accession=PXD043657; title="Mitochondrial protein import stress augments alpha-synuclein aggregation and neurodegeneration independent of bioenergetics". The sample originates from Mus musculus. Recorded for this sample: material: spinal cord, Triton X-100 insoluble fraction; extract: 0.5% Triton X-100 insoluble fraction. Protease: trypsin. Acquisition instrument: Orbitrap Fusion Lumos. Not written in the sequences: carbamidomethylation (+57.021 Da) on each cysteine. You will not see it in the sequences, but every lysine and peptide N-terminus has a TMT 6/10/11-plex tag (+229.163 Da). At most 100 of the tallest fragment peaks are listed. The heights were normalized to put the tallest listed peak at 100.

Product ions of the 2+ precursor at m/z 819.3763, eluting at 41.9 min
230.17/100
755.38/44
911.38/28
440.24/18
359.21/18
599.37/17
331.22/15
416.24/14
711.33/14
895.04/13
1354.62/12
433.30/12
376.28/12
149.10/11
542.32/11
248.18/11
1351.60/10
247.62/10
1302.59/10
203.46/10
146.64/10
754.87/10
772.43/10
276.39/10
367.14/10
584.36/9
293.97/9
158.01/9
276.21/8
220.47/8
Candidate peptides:
1) EGCYGDM(+15.99)M(+15.99)GK	99%
PTMs: oxidation on M7 and oxidation on M8
Precursor mass error: +4.9 ppm
Matched intensity: 41%
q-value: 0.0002
Source protein: Versican core protein (Vcan, Q62059)
Identified fragments:
376.28	y1 +K
433.30	y2 +G
359.21	b1 +E
416.24	b2 +G
911.38	b6
331.22	a1
230.17	intact tag